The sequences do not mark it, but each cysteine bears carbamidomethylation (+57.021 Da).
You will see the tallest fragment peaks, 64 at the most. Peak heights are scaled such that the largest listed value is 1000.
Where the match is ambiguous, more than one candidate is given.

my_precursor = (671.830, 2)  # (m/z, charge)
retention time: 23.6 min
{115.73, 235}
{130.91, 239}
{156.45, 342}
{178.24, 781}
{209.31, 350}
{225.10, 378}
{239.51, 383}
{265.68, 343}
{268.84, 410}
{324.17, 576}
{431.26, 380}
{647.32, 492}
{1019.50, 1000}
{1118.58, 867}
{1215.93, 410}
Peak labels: {"y8": 1019.50, "y9 +V": 1118.58, "b2 +SH": 225.10, "b3 +V": 324.17}
Sequence: SHVDKELAQCR (prob. 90%)
Mods: only the fixed ones
Chemical formula: C54H91N19O19S
Calculated monoisotopic mass: 1341.6459 Da
Backbone bonds with an ion: 2 of 10
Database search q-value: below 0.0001
Protein's organism: Caenorhabditis elegans

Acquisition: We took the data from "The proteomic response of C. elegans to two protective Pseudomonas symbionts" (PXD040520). The biological source of the sample is Caenorhabditis elegans. The study asks how two protective Pseudomonas isolates from the natural C. elegans microbiota change the host proteome. Wild-type worms were raised on peptone-free medium plates with lawns of P. lurida MYb11, P. fluorescens MYb115 or the control E. coli OP50, and were harvested as young adults, with four biological replicates per diet. Sample conditions: material: whole body; genotype: wild type; treatment: Escherichia coli OP50 (control); time: 12 h post L4 (young adult); medium: peptone-free medium plates. Peptides were produced with trypsin as the protease. Instrument used: Orbitrap Fusion Lumos. Fragmentation used: HCD.